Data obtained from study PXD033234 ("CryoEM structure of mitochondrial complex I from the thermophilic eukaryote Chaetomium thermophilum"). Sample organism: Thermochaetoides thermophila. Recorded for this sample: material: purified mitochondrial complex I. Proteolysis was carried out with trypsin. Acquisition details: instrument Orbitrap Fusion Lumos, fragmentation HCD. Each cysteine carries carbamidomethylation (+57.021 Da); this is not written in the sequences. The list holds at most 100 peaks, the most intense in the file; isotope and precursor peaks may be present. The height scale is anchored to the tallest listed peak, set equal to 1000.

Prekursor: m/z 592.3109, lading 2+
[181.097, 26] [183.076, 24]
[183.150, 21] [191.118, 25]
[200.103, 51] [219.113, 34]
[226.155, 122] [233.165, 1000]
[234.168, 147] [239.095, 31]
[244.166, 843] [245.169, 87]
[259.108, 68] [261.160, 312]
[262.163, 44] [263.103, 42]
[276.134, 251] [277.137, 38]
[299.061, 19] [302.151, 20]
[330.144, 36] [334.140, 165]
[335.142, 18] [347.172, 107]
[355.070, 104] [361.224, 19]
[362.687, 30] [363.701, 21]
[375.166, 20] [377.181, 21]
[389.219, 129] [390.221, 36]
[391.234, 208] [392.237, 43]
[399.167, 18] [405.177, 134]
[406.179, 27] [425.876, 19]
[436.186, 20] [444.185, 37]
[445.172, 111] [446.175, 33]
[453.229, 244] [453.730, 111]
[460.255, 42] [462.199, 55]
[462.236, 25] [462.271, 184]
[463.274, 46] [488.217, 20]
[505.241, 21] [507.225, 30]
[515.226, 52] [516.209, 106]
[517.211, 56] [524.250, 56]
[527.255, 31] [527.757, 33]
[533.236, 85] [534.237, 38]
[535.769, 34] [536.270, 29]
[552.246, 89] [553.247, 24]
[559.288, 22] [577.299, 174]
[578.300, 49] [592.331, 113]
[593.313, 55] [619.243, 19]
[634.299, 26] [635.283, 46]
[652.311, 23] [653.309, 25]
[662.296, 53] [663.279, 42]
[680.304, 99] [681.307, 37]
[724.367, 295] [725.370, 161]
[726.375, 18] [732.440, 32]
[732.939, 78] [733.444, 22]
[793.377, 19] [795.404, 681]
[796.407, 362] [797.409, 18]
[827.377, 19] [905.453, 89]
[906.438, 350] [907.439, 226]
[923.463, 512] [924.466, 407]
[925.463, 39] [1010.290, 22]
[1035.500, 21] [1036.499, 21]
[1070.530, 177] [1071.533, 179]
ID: IFQAFDAFPK (very strong, 99%)
Modified residues: none
Calculated monoisotopic mass: 1182.6073 Da
Mass error: -0.1 ppm
Protein's organism: Chaetomium thermophilum
Ion assignments: internal AF-CO = 191.118 | internal QA = 200.103 | internal AF = 219.113 | y2-H2O+ = 226.155 | a2+ = 233.165 | a2+ M+1 = 234.168 | y2+ = 244.166 | y2+ M+1 = 245.169 | b2+ = 261.160 | b2+ M+1 = 262.163 | internal FD = 263.103 | internal FQ = 276.134 | internal FQ M+1 = 277.137 | internal AFD = 334.140 | internal AFD M+1 = 335.142 | internal FQA = 347.172 | a3+ = 361.224 | y6++ = 362.687 | b3+ = 389.219 | b3+ M+1 = 390.221 | y3+ = 391.234 | y3+ M+1 = 392.237 | internal AFDA = 405.177 | internal AFDA M+1 = 406.179 | y8-H2O++ = 453.229 | y8-H2O++ M+1 = 453.730 | b4+ = 460.255 | internal QAFD = 462.199 | y8++ = 462.236 | y4+ = 462.271 | y4+ M+1 = 463.274 | y9-NH3++ = 527.255 | y9-NH3++ M+1 = 527.757 | y9++ = 535.769 | y9++ M+1 = 536.270 | y5-H2O+ = 559.288 | y5+ = 577.299 | y5+ M+1 = 578.300 | y6+ = 724.367 | y6+ M+1 = 725.370 | y6+ M+2 = 726.375 | y7+ = 795.404 | y7+ M+1 = 796.407 | y7+ M+2 = 797.409 | y8-H2O+ = 905.453 | y8-NH3+ = 906.438 | y8-NH3+ M+1 = 907.439 | y8+ = 923.463 | y8+ M+1 = 924.466 | y8+ M+2 = 925.463 | y9+ = 1070.530 | y9+ M+1 = 1071.533